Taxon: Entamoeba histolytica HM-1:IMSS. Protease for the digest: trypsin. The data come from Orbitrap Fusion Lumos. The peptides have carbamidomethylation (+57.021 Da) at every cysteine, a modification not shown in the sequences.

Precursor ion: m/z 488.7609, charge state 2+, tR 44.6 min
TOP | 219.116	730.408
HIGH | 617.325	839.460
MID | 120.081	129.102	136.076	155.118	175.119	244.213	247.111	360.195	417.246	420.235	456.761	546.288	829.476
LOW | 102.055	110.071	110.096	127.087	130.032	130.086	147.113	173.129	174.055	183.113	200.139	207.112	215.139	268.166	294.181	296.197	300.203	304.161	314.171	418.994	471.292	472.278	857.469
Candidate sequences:
* M(ox)VLAEIER - 50%
* M(ox)VIAEIER - 50%
The sequence fits with Ile and with Leu.
Neutral mass: 975.507 Da
Ion assignments, assuming the first: 730.408 -> y6; 219.116 -> a2; 617.325 -> y5; 247.111 -> b2; 175.119 -> y1; 546.288 -> y4; 829.476 -> y7; 360.195 -> b3; 417.246 -> y3; 456.761 -> p-CH4SO^2; 296.197 -> b3-CH4SO; 183.113 -> b2-CH4SO; 102.055 -> immonium E; 304.161 -> y2; 314.171 -> int(LAE)